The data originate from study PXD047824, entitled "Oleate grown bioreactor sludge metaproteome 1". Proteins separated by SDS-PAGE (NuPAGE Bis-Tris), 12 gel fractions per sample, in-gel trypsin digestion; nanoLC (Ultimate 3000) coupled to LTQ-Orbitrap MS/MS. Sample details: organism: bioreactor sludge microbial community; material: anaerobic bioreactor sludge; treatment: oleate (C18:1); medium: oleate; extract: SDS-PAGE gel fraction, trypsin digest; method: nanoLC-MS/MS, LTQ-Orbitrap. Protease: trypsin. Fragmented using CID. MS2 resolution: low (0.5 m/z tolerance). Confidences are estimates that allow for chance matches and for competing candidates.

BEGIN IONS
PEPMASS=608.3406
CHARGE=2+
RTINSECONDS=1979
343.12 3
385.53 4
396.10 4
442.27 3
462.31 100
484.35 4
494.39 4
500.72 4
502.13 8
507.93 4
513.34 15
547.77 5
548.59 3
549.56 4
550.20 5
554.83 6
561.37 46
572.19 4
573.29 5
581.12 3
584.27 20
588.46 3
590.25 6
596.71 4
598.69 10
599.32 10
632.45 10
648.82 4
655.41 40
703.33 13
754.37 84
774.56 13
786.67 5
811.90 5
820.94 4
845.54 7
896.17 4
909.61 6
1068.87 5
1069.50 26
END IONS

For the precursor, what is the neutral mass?
Neutral mass: 1214.667 Da; formula: (m/z − 1.00728) × 2.

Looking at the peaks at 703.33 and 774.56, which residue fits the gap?
Here the gap is 71.23, a match for alanine (A) with its residue mass of 71.04.

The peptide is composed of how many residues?
The peptide is 13 residues long.

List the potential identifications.
DIAAAAAAVPAFK [99%]

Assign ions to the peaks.
- 462.31: y_4+
- 561.37: y_5+ +V
- 632.45: y_6+ +A
- 703.33: y_7+ +A
- 774.56: y_8+ +A
- 845.54: y_9+ +A
- 494.39: y_11++ +AA
- 442.27: b_5+
- 513.34: b_6+ +A
- 584.27: b_7+ +A
- 655.41: b_8+ +A
- 754.37: b_9+ +V
- 1069.50: b_12+ +PAF
- 599.32: precursor-H2O++

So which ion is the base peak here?
m/z: 462.31 | Ion: y_4+ | Description: the last 4 residues (PAFK), charge 1+

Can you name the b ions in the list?
b5, b6, b7, b8, b9 and b12.

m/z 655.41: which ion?
m/z 655.41 is labelled b_8+, which refers to the first 8 residues (DIAAAAAA), charge 1+.

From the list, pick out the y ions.
y4, y5, y6, y7, y8, y9 and y11.